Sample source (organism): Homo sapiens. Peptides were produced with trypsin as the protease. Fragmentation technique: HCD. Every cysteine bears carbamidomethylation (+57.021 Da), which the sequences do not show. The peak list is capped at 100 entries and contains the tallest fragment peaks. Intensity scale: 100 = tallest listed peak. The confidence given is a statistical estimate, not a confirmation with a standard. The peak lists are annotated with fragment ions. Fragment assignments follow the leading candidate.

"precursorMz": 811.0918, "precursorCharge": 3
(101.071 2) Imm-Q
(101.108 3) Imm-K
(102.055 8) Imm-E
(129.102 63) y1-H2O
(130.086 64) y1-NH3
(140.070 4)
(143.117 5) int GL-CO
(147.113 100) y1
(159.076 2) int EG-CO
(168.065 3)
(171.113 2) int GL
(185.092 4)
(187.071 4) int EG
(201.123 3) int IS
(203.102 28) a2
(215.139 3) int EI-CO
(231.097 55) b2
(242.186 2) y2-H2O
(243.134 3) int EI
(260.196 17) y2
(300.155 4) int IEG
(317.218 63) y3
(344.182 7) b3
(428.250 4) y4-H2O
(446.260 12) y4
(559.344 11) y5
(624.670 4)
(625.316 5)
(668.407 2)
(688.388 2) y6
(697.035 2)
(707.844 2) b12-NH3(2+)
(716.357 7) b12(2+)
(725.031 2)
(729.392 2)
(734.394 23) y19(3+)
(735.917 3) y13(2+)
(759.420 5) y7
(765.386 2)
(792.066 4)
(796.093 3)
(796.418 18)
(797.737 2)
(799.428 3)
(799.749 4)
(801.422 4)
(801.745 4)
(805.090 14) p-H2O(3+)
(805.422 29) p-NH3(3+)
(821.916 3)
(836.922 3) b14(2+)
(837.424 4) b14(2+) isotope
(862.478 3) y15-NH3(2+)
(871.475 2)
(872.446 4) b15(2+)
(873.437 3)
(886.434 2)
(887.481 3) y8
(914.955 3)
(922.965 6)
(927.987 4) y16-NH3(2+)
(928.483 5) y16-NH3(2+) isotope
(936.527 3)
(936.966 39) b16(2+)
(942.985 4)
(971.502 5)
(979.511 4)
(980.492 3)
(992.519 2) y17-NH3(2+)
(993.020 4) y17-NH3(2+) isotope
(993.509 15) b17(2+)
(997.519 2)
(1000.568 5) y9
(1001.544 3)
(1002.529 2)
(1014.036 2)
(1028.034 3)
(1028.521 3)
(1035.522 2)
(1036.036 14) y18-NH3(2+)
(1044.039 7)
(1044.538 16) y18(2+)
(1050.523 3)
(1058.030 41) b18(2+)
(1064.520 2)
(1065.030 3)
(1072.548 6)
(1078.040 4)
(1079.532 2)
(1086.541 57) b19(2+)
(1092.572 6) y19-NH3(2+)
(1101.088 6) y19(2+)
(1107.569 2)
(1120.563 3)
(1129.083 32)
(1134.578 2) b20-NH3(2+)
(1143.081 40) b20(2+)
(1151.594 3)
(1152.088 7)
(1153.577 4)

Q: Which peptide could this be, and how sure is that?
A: TEISEMNRNISRLQAEIEGLK [firm]